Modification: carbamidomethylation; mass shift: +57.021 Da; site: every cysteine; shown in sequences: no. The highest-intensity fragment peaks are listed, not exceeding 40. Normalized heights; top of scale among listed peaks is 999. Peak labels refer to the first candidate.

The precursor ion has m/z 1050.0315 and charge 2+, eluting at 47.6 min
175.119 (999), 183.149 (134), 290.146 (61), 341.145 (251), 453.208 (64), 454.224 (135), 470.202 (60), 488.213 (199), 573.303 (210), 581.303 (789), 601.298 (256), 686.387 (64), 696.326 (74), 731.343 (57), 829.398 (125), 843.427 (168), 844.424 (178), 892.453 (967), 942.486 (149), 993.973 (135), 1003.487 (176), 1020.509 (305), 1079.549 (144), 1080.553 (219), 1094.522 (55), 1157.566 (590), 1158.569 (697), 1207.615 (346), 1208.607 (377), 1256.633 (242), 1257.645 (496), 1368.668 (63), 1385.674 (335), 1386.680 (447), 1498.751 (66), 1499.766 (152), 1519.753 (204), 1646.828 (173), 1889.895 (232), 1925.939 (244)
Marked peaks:
- y1, 175.119
- a2, 183.149
- y2, 290.146
- int PGGE, 341.145
- y3, 453.208
- b5, 454.224
- int PGGEF, 488.213
- a6, 573.303
- y4, 581.303
- b6, 601.298
- y5, 696.326
- b8, 843.427
- b8+i, 844.424
- y7, 892.453
- b9, 942.486
- y8-17, 1003.487
- y8, 1020.509
- b10, 1079.549
- y9, 1157.566
- y9+i, 1158.569
- b11, 1207.615
- y10, 1256.633
- y11-17, 1368.668
- y11, 1385.674
- b13-17, 1386.680
- y12, 1498.751
- b15, 1646.828
Interpretation: LPGGEFIEVHQPVDKYDR
P(correct): 0.99
Modified residues: none
Molecular formula: C95H143N25O29
Error: +0.0 ppm
Intensity explained: 77%
Bonds covered: 12 of 17
Observed mass: 2098.048 Da
Order not fixed by the main ion series: L1-E5, P12-V13

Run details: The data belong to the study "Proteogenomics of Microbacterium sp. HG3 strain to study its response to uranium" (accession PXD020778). This sample is of Microbacterium sp. origin. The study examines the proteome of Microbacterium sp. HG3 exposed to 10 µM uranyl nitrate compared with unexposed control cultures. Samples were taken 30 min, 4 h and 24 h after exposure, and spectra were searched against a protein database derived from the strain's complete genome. The sample: strain: HG3. Proteins were subjected to digestion with trypsin. MS instrument: Q Exactive HF.